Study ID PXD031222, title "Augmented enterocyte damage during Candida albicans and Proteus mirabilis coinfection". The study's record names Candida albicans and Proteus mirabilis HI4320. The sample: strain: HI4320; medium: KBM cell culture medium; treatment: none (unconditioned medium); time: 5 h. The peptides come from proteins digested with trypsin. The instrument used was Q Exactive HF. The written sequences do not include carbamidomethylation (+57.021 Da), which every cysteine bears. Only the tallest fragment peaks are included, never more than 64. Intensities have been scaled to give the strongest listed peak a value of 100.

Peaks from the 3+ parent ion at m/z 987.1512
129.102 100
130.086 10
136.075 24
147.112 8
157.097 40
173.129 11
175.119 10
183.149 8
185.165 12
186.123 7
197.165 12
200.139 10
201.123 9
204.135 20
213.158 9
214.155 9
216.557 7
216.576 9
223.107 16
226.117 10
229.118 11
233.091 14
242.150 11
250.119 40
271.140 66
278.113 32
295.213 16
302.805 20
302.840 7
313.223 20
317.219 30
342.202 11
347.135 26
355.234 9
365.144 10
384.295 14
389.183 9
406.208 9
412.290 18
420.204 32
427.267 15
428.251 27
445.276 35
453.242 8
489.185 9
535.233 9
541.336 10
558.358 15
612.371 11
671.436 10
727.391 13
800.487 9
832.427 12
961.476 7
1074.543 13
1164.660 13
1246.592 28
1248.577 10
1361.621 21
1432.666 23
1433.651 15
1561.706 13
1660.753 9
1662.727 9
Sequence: GVNYSISSACSTSAHCIGHAVELIQLGK (90%)
Elemental formula: C125H203N37O42S2 | Precursor mass error: -0.3 ppm | Intensity explained: 45% | Bond coverage: 10 of 27 | Protein match: 3-oxoacyl-[acyl-carrier-protein] synthase 1 (fabB, B4EZG2) | Residues: 152-179 | Protein's organism: Proteus mirabilis | Precursor neutral mass: 2958.432 Da
Interpreted peaks: 129.102 -> a2, 271.140 -> b3, 157.097 -> b2, 445.276 -> y4, 317.219 -> y3, 428.251 -> y4-NH3, 347.135 -> int. NYS-H2O, 136.075 -> Y immonium, 204.135 -> y2, 427.267 -> y4-H2O, 558.358 -> y5, 1164.660 -> y11, 342.202 -> int. VEL, 671.436 -> y6, 541.336 -> y5-NH3, 365.144 -> int. NYS, 130.086 -> y1-NH3, 800.487 -> y7, 355.234 -> int. LIQ, 147.112 -> y1, 186.123 -> y2-H2O